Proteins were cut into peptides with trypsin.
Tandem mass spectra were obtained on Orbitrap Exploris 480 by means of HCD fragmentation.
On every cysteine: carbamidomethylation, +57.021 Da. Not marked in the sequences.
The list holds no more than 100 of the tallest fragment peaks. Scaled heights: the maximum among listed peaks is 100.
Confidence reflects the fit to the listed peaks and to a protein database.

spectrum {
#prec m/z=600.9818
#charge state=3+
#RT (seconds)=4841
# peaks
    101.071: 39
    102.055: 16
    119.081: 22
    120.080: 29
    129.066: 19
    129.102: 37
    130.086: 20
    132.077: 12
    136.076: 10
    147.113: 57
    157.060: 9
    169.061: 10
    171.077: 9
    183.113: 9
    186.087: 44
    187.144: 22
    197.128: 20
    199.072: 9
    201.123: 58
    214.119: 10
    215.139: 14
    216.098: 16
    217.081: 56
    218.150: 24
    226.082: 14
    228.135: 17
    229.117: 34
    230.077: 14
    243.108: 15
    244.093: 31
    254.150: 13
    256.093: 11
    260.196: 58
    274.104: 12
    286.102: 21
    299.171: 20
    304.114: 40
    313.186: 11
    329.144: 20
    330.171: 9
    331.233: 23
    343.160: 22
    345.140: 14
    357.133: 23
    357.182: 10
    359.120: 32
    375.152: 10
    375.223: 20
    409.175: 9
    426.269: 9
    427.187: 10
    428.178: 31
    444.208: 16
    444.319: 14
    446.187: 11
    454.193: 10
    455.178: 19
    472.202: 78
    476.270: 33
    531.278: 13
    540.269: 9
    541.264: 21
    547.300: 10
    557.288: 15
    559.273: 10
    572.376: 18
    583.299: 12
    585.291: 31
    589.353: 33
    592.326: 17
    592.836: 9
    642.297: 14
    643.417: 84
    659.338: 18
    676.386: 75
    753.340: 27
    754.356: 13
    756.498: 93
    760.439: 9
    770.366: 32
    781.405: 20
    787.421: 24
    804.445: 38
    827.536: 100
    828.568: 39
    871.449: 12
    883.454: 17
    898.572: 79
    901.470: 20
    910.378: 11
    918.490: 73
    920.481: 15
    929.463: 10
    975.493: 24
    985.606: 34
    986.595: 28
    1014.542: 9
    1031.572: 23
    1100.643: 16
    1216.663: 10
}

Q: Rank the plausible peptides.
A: IDNEIGQINQSLTDLK (prob. 99%)

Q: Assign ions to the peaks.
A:
472.202 b4
676.386 y6
918.490 y8
260.196 y2
201.123 a2
147.113 y1
101.071 Q immonium
804.445 y7
129.102 y1-H2O
229.117 b2
476.270 y4
589.353 y5
770.366 b7
359.120 internal-DNE
585.291 b5
753.340 b7-NH3
787.421 y7-NH3
1031.572 y9
343.160 b3
375.223 y3
901.470 y8-NH3
299.171 internal-IGQ
130.086 y1-NH3
455.178 b4-NH3
883.454 b8
444.208 a4
102.055 E immonium
557.288 a5
454.193 b4-H2O
1216.663 y11
1014.542 y9-NH3